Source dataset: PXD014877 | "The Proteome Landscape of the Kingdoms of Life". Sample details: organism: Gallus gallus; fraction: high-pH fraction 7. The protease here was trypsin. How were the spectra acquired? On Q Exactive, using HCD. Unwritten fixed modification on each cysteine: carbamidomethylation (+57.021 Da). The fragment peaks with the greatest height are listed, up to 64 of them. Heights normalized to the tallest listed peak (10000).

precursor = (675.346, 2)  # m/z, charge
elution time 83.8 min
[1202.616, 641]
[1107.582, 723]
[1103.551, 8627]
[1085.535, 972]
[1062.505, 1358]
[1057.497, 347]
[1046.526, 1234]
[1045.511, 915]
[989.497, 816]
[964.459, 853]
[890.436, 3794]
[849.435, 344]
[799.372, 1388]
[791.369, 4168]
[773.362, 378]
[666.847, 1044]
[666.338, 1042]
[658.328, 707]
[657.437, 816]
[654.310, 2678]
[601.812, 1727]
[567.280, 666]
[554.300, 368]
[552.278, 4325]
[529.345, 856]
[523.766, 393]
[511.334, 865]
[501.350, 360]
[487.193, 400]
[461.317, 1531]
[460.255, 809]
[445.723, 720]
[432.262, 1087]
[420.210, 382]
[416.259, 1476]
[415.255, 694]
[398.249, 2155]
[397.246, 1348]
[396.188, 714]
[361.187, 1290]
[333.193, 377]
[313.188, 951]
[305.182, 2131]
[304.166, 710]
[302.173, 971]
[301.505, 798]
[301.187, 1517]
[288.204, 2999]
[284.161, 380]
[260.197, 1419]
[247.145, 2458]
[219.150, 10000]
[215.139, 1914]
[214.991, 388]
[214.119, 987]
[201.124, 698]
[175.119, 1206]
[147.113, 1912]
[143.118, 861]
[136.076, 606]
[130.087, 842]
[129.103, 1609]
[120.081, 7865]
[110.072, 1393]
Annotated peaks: 110.072 is imm H, 120.081 is imm F, 129.103 is y1-H2O, 130.087 is y1-NH3, 147.113 is y1, 214.119 is internal VGG, 219.150 is a2, 247.145 is b2, 304.166 is b3, 305.182 is y3, 313.188 is internal VGGV, 333.193 is a4, 361.187 is b4, 396.188 is y7(2+), 420.210 is y4, 432.262 is a5, 445.723 is y8(2+), 460.255 is b5, 487.193 is internal HSFD, 523.766 is y10(2+), 552.278 is y11(2+), 567.280 is y5, 601.812 is y12(2+), 654.310 is y6, 666.338 is precursor-H2O(2+), 773.362 is y7-H2O, 791.369 is y7, 890.436 is y8, 989.497 is y9, 1045.511 is b10, 1046.526 is y10, 1085.535 is y11-H2O, 1103.551 is y11, 1202.616 is y12
Leading candidate: FVGGVVHSFDGTK
Assignment confidence: 0.99
Mods: none
Chemical formula: C62H92N16O18
Calculated monoisotopic mass: 1348.6776 Da
Matched intensity: 69%
Measured neutral mass: 1348.677 Da
Order not shown by the fragments: G11-T12